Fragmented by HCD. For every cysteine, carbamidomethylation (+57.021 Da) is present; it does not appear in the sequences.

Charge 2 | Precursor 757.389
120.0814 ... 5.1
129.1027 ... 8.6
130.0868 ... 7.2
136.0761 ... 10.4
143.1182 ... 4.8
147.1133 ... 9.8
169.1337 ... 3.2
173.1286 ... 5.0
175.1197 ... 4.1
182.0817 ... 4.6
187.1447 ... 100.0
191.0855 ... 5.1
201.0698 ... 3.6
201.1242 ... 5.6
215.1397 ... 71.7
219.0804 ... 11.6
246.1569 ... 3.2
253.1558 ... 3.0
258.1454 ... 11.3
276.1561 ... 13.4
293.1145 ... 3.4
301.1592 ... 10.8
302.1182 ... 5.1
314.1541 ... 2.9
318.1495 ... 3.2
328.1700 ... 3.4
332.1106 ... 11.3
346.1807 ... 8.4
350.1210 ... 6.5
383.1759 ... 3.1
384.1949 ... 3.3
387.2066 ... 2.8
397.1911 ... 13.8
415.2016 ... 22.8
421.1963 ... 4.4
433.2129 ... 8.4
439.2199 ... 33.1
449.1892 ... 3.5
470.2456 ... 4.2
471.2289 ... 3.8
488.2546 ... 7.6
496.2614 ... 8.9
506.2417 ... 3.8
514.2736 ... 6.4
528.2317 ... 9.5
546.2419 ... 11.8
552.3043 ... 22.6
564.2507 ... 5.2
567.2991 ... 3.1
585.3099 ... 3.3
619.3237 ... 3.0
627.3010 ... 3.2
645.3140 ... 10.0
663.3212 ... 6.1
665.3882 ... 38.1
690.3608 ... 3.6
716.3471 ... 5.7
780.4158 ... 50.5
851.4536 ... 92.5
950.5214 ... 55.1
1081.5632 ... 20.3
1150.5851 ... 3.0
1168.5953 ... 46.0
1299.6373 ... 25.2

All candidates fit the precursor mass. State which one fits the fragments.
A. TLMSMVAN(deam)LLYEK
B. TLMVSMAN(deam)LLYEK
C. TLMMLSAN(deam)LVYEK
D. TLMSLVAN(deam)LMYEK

A; TLMSMVAN(deam)LLYEK. Tally of matched b and y ions: 16 for A, 12 for B, 7 for C and 9 for D.

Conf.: almost certain, 99%
What each peak is: 129.1027 is y1-H2O, 130.0868 is y1-NH3, 136.0761 is immonium Y, 147.1133 is y1, 187.1447 is a2, 191.0855 is internal-MS-CO, 201.0698 is internal-MS-H2O, 215.1397 is b2, 219.0804 is internal-MS, 258.1454 is y2-H2O, 276.1561 is y2, 293.1145 is internal-YE, 318.1495 is internal-SMV, 328.1700 is b3-H2O, 332.1106 is internal-MSM-H2O, 346.1807 is b3, 350.1210 is internal-MSM, 415.2016 is b4-H2O, 433.2129 is b4, 439.2199 is y3, 449.1892 is internal-MSMV, 546.2419 is b5-H2O, 552.3043 is y4, 564.2507 is b5, 645.3140 is b6-H2O, 663.3212 is b6, 665.3882 is y5, 716.3471 is b7-H2O, 780.4158 is y6, 851.4536 is y7, 950.5214 is y8, 1081.5632 is y9, 1150.5851 is y10-H2O, 1168.5953 is y10, 1299.6373 is y11